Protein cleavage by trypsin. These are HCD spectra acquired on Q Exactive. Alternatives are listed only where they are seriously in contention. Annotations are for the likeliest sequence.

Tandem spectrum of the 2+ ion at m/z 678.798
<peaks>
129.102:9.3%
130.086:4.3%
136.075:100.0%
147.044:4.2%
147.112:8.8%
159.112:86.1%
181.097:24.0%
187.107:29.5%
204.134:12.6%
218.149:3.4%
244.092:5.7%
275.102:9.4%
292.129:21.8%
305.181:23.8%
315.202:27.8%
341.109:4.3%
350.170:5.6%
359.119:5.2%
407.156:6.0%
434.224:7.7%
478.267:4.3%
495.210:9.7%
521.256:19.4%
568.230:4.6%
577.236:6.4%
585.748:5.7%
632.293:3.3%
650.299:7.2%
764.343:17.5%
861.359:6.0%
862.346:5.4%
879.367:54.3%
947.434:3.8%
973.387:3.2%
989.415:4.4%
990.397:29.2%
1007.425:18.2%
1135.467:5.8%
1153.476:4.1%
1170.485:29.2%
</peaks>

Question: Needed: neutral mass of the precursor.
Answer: Subtract 1.00728 from the m/z and multiply the result by 2: 1355.581 Da.

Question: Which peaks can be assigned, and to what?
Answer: 129.10 (y(1)-H2O), 130.09 (y(1)-NH3), 136.08 (Imm-Y), 147.11 (y(1)), 159.11 (a(2)), 187.11 (b(2)), 204.13 (y(2)), 244.09 (QD internal), 292.13 (YQ internal), 305.18 (y(3)), 341.11 (DNE-H2O internal), 350.17 (b(3)), 359.12 (DNE internal), 407.16 (YQD internal), 434.22 (y(4)), 495.21 (y(9)-H2O^2+), 521.26 (y(5)), 577.24 (y(10)-NH3^2+), 585.75 (y(10)^2+), 632.29 (y(6)-H2O), 650.30 (y(6)), 764.34 (y(7)), 861.36 (y(8)-H2O), 862.35 (y(8)-NH3), 879.37 (y(8)), 989.42 (y(9)-H2O), 990.40 (y(9)-NH3), 1007.43 (y(9)), 1170.49 (y(10))

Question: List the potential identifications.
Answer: SVYQDNESETGK (prob. 99%)

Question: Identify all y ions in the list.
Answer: y1, y2, y3, y4, y5, y6, y7, y8, y9 and y10.

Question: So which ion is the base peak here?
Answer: The peak at m/z 136.075 belongs to Imm-Y, i.e. the immonium ion of tyrosine.

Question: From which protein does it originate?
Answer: Adhesion G protein-coupled receptor L2 (ADGRL2, O95490), residues 326 to 337.

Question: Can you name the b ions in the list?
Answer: b2 and b3.